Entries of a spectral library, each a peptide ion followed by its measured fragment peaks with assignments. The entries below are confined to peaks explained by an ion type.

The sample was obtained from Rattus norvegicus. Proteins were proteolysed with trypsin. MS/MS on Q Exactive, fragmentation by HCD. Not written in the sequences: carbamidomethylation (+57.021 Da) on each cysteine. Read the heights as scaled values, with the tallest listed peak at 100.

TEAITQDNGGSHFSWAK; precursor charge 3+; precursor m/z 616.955
147.113 ... 21% (y1); 159.091 ... 5% (imm W); 200.140 ... 14% (y2-H2O); 201.124 ... 18% (y2-NH3); 203.103 ... 88% (a2);
213.087 ... 6% (b2-H2O); 218.150 ... 16% (y2); 231.098 ... 100% (b2); 284.125 ... 7% (b3-H2O); 302.134 ... 59% (b3);
345.142 ... 7% (TQD internal); 404.228 ... 8% (y3); 491.264 ... 14% (y4); 545.754 ... 4% (y10++); 638.326 ... 11% (y5);
658.783 ... 7% (y12-NH3++); 709.319 ... 5% (y13-NH3++); 717.818 ... 12% (y13++); 774.351 ... 5% (y14++); 775.390 ... 8% (y6);
862.425 ... 4% (y7); 919.441 ... 8% (y8); 976.457 ... 15% (y9); 1090.505 ... 17% (y10); 1205.529 ... 28% (y11);
1316.560 ... 6% (y12-NH3); 1333.604 ... 6% (y12); 1434.625 ... 7% (y13)
Chance of being right: 0.99

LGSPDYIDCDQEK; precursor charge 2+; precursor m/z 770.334
145.060 ... 6% (GS internal); 147.113 ... 19% (y1); 157.097 ... 11% (SP-CO internal); 171.113 ... 50% (b2); 185.092 ... 28% (SP internal);
213.087 ... 76% (PD internal); 240.135 ... 7% (b3-H2O); 258.145 ... 30% (b3); 276.157 ... 8% (y2); 282.109 ... 33% (SPD-H2O internal);
300.119 ... 20% (SPD internal); 376.149 ... 36% (PDY internal); 386.206 ... 8% (y3-H2O); 387.186 ... 11% (y3-NH3); 404.215 ... 11% (y3);
452.214 ... 9% (b5-H2O); 470.230 ... 7% (b5); 519.243 ... 12% (y4); 604.257 ... 9% (PDYID internal); 641.762 ... 14% (y10++);
679.273 ... 31% (y5); 794.298 ... 100% (y6); 907.379 ... 65% (y7); 1070.445 ... 66% (y8); 1185.472 ... 40% (y9);
1282.523 ... 35% (y10); 1426.564 ... 12% (y12)
Chance of being right: 0.99